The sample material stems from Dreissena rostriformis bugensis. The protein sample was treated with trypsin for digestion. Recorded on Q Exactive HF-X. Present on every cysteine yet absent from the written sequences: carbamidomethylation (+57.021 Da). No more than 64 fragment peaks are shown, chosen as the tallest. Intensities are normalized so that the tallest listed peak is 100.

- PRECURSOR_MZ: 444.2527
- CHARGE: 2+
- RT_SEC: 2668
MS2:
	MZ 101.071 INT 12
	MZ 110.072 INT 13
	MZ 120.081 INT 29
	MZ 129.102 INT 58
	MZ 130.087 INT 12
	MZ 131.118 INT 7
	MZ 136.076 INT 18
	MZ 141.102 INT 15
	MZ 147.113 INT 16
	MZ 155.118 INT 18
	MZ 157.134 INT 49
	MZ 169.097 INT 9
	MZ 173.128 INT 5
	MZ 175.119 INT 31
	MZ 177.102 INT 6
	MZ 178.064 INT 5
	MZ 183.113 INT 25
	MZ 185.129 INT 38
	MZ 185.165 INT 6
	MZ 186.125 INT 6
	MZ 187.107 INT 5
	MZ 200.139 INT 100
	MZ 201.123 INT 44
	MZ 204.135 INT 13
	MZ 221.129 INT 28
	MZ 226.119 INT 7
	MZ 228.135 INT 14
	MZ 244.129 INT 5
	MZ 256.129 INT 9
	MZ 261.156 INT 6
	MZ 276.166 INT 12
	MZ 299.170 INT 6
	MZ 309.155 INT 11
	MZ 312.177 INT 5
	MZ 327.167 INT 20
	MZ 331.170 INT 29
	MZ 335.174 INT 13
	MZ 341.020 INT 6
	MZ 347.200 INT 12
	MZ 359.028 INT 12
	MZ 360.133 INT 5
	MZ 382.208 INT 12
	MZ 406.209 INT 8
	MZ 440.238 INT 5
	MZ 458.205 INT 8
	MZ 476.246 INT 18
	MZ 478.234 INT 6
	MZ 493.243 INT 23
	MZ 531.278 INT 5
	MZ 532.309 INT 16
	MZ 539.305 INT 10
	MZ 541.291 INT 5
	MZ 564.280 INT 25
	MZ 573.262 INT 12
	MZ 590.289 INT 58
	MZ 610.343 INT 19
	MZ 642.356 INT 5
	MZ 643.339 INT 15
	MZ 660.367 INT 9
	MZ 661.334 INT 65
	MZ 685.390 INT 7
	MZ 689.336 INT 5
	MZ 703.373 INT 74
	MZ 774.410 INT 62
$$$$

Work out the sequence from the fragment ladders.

Taking the precursor at m/z 444.2527 with its charge of 2+, we get a neutral mass of 886.491 Da.

Start at 19.018 (water plus a proton) and follow the y series from the C-terminus:
y1 175.119: +156.101 = R
y3 347.200: +172.081 = a gap that may be A + T (this step gives no order)
y4 476.246: +129.046 = E
y5 590.289: +114.043 = N
y6 703.373: +113.084 = L/I
y7 774.410: +71.037 = A
End of the y ladder to MH+: 113.09 = L/I

The b ladder begins at 1.007 (a proton) and is read from the N-terminus:
b2 185.129: +184.122 = a gap that may be A + L/I (this step gives no order)
b(n) 541.291: +356.162 = an open gap
Last b ion to MH+ minus water: 328.20 = an open gap

That gives LALNE[172.081]R; these steps do not settle the rest. Read L as L or I.

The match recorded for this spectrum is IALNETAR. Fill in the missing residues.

- TA: calculated 172.085, observed 172.081
Its calculated mass is 886.487 Da, and the precursor gives 886.491.

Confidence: confident, 99%
Peak labels:
157.134 a2
175.119 y1
185.129 b2
299.170 int. ALN
347.200 y3
476.246 y4
541.291 b5
573.262 y5-17
590.289 y5
703.373 y6
774.410 y7